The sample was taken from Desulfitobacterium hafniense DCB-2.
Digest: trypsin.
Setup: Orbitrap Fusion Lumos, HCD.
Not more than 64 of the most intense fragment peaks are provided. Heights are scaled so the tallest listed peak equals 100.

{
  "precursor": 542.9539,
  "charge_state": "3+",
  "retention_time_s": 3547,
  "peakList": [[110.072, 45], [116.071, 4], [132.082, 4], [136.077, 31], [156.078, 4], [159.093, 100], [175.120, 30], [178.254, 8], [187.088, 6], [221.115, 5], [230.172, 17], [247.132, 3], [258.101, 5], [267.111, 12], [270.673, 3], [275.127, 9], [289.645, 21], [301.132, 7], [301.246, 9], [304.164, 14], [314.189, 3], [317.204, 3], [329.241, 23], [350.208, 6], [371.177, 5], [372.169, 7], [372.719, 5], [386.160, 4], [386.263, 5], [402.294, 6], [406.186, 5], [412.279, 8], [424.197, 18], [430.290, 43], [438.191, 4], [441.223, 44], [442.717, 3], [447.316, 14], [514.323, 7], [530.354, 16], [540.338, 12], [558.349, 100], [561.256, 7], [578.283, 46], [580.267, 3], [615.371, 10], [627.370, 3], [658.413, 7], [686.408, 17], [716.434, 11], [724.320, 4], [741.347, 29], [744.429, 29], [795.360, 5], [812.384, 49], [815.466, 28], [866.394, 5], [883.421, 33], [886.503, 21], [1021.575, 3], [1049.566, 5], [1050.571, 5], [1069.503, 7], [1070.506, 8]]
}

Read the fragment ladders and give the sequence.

With a charge of 3+, the precursor at m/z 542.9539 amounts to 1625.840 Da as a neutral molecule.

y ladder as read from the C-terminus, with water plus a proton (19.018) as the base:
y1 175.120: +156.102 = R
y2 304.164: +129.044 = E
y3 441.223: +137.059 = H
y4 578.283: +137.060 = H
y5 741.347: +163.064 = Y
y6 812.384: +71.037 = A
y7 883.421: +71.037 = A
y8 1069.503: +186.082 = W
MH+ - last y ion: 557.34 = a gap (residues unknown)

b ions in order from the N-terminus, measured from a proton (1.007):
b1 329.241: +328.234 = V with the terminal +229.16
b2 430.290: +101.049 = T
b3 558.349: +128.059 = Q
b4 744.429: +186.080 = W
b5 815.466: +71.037 = A
b6 886.503: +71.037 = A
b7 1049.566: +163.063 = Y

The peptide in the match is [TMT6plex]-VTQWAAYHHER, at 1625.827 Da by calculation.

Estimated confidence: very strong
Marked peaks: 175.120 [y1 +R] | 304.164 [y2 +E] | 441.223 [y3 +H] | 221.115 [y3++] | 578.283 [y4 +H] | 289.645 [y4++] | 741.347 [y5 +Y] | 371.177 [y5++] | 812.384 [y6 +A] | 883.421 [y7 +A] | 1069.503 [y8 +W] | 329.241 [b1 +[TMT6plex]-V] | 430.290 [b2 +T] | 558.349 [b3 +Q] | 744.429 [b4 +W] | 815.466 [b5 +A] | 886.503 [b6 +A] | 1049.566 [b7 +Y] | 424.197 [y3-NH3] | 561.256 [y4-NH3] | 724.320 [y5-NH3] | 795.360 [y6-NH3] | 866.394 [y7-NH3] | 412.279 [b2-H2O] | 540.338 [b3-H2O] | 301.246 [a1] | 402.294 [a2] | 530.354 [a3] | 716.434 [a4] | 1021.575 [a7] | 247.132 [internal-HH-CO] | 267.111 [internal-HE] | 275.127 [internal-HH] | 301.132 [internal-YH] | 372.169 [internal-AYH] | 438.191 [internal-YHH] | 110.072 [immonium H] | 136.077 [immonium Y] | 159.093 [immonium W] | 230.172 [tag ion] | 1050.571 [b7 isotope] | 1070.506 [y8 isotope]